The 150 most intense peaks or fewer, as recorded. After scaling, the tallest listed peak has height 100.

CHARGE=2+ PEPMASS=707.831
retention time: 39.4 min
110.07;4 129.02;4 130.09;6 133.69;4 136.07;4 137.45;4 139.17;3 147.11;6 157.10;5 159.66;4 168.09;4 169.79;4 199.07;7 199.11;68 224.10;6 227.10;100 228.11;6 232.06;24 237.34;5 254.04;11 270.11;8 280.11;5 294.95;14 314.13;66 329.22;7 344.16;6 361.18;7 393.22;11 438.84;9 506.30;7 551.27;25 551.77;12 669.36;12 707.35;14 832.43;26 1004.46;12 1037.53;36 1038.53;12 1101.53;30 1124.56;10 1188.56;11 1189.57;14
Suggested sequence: PESPGDYYLM(+15.99)VK
Confidence in the match: 0.99
Calculated mass: 1413.6486 Da; Cleavages seen: 8 of 11; From protein: Exonuclease 3'-5' domain-containing protein 2 (EXD2, Q9NVH0); Position in protein: 405-416; Species: Homo sapiens; Observed mass: 1413.647 Da; Stretches of unproven order: P1-E2, G5-D6, M10-V11
What each peak is: 147.11 (y1); 393.22 (y3); 506.30 (y4); 669.36 (y5); 832.43 (y6); 1004.46 (y8); 1101.53 (y9); 551.27 (y9++); 1188.56 (y10); 227.10 (b2); 314.13 (b3); 130.09 (y1-NH3); 329.22 (y3-CH4SO); 1037.53 (y9-CH4SO); 1124.56 (y10-CH4SO); 199.11 (a2); 270.11 (int(PGD)); 136.07 (immonium Y); 228.11 (b2 isotope); 551.77 (y9++ isotope); 1038.53 (y9-CH4SO isotope)

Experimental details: The material is from Homo sapiens. The protease here was trypsin. Tandem mass spectra were obtained by HCD.